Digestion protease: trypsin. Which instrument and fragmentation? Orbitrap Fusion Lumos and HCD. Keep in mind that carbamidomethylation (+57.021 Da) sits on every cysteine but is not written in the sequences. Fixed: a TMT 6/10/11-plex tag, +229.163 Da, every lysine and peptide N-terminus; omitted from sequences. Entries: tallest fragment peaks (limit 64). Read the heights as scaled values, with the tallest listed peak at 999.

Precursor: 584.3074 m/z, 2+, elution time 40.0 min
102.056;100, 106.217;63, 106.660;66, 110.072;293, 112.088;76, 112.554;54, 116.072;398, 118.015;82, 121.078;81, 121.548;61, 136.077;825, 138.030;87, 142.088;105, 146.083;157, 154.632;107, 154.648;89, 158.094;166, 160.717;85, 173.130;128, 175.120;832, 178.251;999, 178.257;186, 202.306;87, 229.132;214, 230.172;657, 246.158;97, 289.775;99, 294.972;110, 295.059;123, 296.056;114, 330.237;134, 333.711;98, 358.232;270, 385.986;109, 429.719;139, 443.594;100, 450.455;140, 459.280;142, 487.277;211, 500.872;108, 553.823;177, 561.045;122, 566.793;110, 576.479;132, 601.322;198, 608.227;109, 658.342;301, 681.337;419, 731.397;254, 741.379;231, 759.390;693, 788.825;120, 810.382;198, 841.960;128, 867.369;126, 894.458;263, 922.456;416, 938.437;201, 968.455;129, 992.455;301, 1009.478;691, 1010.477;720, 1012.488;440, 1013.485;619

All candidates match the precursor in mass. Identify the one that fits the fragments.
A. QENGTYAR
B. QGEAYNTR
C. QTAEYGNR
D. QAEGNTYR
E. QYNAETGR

Candidate A. Per candidate, the matched b and y ions number 10 for A, 3 for B, 4 for C, 3 for D and 3 for E.

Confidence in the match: near certain
Marked peaks: 175.120 y1; 246.158 y2; 681.337 y6; 810.382 y7; 358.232 b1; 487.277 b2; 601.322 b3; 658.342 b4; 759.390 b5; 922.456 b6; 158.094 y1-NH3; 229.132 y2-NH3; 741.379 b5-H2O; 330.237 a1; 459.280 a2; 731.397 a5; 894.458 a6; 102.056 immonium E; 112.088 immonium R-NH3; 136.077 immonium Y; 230.172 cleaved tag